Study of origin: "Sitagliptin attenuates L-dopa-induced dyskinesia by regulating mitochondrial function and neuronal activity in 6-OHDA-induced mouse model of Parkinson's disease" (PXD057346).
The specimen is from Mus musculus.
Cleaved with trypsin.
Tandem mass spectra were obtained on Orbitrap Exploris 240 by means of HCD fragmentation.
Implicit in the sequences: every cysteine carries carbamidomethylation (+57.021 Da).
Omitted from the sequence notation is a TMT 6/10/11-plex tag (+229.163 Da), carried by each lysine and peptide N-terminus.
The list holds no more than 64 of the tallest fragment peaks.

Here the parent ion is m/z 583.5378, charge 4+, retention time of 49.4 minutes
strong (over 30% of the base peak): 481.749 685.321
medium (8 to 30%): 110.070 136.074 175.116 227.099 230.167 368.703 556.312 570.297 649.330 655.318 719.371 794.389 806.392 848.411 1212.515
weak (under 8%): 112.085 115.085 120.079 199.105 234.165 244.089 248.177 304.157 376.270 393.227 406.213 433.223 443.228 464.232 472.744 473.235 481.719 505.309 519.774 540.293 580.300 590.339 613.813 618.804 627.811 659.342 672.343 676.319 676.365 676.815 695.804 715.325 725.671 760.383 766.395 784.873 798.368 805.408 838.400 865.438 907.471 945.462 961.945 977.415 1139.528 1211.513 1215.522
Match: YFDRINESDPEYLRER (confident, 99%)
PTMs: only the fixed ones
Chemical formula: C100[13C]4H156N27[15N]O33
Calculated monoisotopic mass: 2330.1494 Da
Matched intensity: 73%
Cleavages seen: 11 of 15
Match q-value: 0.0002
Source protein: Gamma-adducin (Add3, Q9QYB5)
Residues: 24-39
Protein's organism: Mus musculus
Observed mass: 2330.122 Da
Residues the ladder does not order: I5-N6, E7-S8, Y12-R14
Ions assigned:
R-NH3 immonium: 112.09
F immonium: 120.08
Y immonium: 136.07
y1: 175.12
int PE-CO: 199.11
int PE: 227.10
tag ion: 230.17
int NE: 244.09
y2: 304.16
y5++: 368.70
b1: 393.23
b4++: 406.21
y6++: 433.22
y3-NH3: 443.23
y7-H2O++: 472.74
y7-NH3++: 473.24
y7++: 481.75
b6++: 519.77
b2: 540.29
y4-NH3: 556.31
b8-H2O++: 618.80
b8++: 627.81
b3: 655.32
int PEYLR: 659.34
b9-H2O++: 676.32
b9-NH3++: 676.82
b9++: 685.32
y11-NH3++: 695.80
y5-NH3: 719.37
b4-NH3: 794.39
b11++: 798.37
y6-NH3: 848.41
y6: 865.44
b5-NH3: 907.47
y7-NH3: 945.46